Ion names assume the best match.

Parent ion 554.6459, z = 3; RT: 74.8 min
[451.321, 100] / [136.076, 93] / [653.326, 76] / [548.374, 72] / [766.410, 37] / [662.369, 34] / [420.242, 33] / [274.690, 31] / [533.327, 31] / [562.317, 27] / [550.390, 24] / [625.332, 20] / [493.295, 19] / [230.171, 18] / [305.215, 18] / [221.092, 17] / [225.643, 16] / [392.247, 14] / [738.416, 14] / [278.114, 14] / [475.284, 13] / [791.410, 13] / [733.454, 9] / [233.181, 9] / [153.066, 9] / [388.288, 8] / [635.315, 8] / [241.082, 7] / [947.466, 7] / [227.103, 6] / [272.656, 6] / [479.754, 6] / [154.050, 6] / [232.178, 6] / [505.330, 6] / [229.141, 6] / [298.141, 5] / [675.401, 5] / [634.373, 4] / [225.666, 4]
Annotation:
y1 +K[TMTpro]: 451.321
y2 +P: 548.374
y2^2: 274.690
y5 +GGA: 733.454
b1 +[TMTpro]-S: 392.247
b2 +T: 493.295
b3 +C[Carbamidomethyl]: 653.326
b4 +I: 766.410
b2-H2O: 475.284
b3-H2O: 635.315
a3: 625.332
a4: 738.416
int YG: 221.092
int YGG: 278.114
Y immonium: 136.076
whole tag: 305.215
Call: [TMTpro]-STC[Carbamidomethyl]IYGGAPK[TMTpro]
Probability: 0.99
Formula: C61[13C]14H122N14[15N]4O21S
Theoretical neutral mass: 1660.9104 Da
Precursor mass error: +3.3 ppm
Bond coverage: 7 of 9
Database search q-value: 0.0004
Measured neutral mass: 1660.916 Da

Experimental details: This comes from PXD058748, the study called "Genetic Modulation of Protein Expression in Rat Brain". The sample originates from Rattus norvegicus. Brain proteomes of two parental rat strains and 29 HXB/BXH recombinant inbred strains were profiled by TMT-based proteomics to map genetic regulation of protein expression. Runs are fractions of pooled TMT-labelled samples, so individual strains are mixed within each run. Recorded for this sample: material: whole brain. For digestion, trypsin was used. Spectra were acquired by HCD fragmentation; the instrument was Orbitrap Fusion.